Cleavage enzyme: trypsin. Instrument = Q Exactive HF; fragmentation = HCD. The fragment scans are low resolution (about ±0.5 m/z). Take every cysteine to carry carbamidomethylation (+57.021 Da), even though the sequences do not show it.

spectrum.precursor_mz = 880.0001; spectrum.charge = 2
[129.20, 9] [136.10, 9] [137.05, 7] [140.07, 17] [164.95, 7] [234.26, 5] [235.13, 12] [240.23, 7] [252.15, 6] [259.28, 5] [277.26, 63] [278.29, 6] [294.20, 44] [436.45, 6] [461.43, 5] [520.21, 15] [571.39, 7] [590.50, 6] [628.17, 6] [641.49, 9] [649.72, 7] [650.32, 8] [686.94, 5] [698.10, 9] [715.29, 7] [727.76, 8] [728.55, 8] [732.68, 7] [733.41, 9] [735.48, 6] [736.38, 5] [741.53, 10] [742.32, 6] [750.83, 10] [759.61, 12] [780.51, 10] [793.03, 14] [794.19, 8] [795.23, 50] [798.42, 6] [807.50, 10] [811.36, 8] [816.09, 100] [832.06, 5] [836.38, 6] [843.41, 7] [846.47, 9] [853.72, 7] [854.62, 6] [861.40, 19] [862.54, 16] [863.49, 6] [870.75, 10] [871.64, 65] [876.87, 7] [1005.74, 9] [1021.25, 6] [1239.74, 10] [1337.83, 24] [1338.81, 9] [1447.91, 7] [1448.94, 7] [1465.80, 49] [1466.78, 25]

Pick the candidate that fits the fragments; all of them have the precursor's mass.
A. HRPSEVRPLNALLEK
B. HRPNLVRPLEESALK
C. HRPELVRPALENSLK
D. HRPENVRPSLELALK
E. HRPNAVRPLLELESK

Best fit: C
The number of matched b and y ions is 8 for A, 8 for B, 13 for C, 10 for D and 6 for E.

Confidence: firm, 99%
Assigned peaks: {"129.20": "y1-H2O", "277.26": "b2-NH3", "294.20": "b2", "461.43": "y4", "520.21": "b4", "590.50": "y5", "715.29": "b6-NH3", "733.41": "y13++", "741.53": "b13-H2O++", "811.36": "y14++", "870.75": "parent-H2O++", "1239.74": "y11", "1447.91": "y13-H2O", "1448.94": "y13-NH3", "1465.80": "y13", "1466.78": "y13 isotope"}